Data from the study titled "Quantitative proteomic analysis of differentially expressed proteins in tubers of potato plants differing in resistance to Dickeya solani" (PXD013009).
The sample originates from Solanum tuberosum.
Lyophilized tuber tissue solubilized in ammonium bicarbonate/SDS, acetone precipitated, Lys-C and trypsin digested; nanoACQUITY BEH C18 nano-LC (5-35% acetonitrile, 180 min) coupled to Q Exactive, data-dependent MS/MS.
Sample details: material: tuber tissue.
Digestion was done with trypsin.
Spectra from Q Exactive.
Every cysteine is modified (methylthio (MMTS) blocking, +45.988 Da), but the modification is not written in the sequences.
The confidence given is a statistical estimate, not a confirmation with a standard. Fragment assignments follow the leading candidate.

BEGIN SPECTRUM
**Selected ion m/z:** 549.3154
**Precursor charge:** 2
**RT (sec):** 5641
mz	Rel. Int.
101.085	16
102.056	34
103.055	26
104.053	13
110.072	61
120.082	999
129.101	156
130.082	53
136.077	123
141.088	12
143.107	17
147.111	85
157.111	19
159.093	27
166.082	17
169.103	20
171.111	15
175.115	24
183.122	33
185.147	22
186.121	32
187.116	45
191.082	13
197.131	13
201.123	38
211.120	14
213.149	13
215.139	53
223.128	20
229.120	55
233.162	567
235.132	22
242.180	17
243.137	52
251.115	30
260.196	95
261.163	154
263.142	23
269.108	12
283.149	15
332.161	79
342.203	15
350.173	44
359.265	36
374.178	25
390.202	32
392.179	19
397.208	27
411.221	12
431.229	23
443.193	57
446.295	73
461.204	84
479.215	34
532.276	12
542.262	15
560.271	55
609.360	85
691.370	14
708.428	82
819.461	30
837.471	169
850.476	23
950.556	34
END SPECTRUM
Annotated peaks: 147.11 y1, 260.20 y2, 359.27 y3, 446.30 y4, 609.36 y5, 708.43 y6, 837.47 y7, 950.56 y8, 390.20 b3, 129.10 y1-H2O, 215.14 y4-NH3++, 819.46 y7-H2O, 233.16 a2, 201.12 internal-EV-CO, 229.12 internal-EV, 332.16 internal-VYS-H2O, 342.20 internal-LEV, 350.17 internal-VYS, 392.18 internal-EVY, 479.22 internal-EVYS, 102.06 imm E, 120.08 imm F, 136.08 imm Y
Likeliest peptide: FLEVYSVLK (very high, 99%)
Mods: none
Formula: C54H84N10O14
Calculated monoisotopic mass: 1096.6168 Da
Error: -0.5 ppm
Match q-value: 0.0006